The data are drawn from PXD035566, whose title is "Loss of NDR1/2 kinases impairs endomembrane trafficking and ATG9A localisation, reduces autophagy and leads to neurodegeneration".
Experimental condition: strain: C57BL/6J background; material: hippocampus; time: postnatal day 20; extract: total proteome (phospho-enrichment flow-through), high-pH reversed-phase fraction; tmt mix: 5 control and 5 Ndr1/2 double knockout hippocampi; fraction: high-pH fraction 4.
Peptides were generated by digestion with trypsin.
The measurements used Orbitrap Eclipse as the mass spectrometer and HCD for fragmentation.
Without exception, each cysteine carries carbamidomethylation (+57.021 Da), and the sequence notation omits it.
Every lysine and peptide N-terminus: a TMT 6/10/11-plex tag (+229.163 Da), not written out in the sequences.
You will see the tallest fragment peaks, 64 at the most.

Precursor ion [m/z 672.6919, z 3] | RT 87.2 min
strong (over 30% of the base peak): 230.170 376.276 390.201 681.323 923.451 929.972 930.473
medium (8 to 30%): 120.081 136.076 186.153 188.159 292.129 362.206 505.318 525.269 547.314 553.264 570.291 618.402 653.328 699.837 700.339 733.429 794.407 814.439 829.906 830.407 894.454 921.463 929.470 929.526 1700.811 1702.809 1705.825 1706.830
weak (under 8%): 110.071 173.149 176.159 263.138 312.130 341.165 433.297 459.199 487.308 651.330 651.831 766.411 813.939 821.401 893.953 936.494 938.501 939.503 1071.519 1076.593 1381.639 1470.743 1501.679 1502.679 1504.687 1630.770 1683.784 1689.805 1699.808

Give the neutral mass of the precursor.
2015.054 Da [(m/z − 1.00728) × 3].

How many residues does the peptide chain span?
A total of 12 residues.

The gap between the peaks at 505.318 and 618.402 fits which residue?
Gap: 113.084 | Match: leucine or isoleucine (L/I) | Residue mass: 113.084

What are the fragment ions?
* 376.276 = y1 +K
* 505.318 = y2 +E
* 618.402 = y3 +L
* 733.429 = y4 +D
* 547.314 = y7^2 +FGR
* 813.939 = y11^2
* 390.201 = b1 +C
* 553.264 = b2 +Y
* 681.323 = b3 +Q
* 794.407 = b4 +L
* 923.451 = b5 +E
* 699.837 = b9^2
* 487.308 = y2-H2O
* 929.526 = y6-NH3
* 1076.593 = y7-NH3
* 1381.639 = b9-NH3
* 362.206 = a1
* 525.269 = a2
* 653.328 = a3
* 766.411 = a4
* 292.129 = internal-YQ
* 120.081 = imm(F)
* 136.076 = imm(Y)
* 230.170 = whole tag
* 700.339 = b9^2 13C

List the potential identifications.
CYQLEFGRDLEK
Certainty: confident
Also possible: n/a

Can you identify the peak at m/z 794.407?
Ion b4 is the peak at m/z 794.407: the first 4 residues (CYQL), charge 1+.

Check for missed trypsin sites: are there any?
1, namely after R8.

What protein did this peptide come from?
Annexin A7 (Anxa7, Q07076), residues 273 to 284.